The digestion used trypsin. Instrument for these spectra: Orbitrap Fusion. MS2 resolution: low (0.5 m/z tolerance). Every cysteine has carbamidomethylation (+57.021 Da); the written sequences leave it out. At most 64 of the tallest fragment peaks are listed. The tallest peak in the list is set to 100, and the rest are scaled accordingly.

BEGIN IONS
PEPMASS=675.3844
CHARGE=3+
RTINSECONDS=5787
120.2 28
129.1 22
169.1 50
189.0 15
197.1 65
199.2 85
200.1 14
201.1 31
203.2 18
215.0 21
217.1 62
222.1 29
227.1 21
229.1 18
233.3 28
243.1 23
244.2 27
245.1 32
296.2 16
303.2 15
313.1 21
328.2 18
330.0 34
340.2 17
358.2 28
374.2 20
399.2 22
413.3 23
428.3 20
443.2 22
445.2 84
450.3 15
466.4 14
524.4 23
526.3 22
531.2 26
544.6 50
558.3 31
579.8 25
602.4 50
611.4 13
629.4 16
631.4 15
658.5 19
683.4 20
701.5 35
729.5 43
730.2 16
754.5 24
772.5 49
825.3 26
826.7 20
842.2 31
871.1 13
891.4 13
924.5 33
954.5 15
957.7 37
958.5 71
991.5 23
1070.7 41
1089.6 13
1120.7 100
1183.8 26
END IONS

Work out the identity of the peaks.
199.2 is a2 | 227.1 is b2 | 303.2 is y2 | 330.0 is y5 2+ | 658.5 is y5 | 729.5 is y6 | 842.2 is y14 2+ or y7 | 871.1 is y15 2+ | 954.5 is b9 | 957.7 is y8 | 1070.7 is y9 | 1183.8 is y10

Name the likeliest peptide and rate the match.
LIGGQEDQLIDIALEIKR
Conf.: 99%

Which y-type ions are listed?
y2, y5, y6, y8, y9, y10 and y15.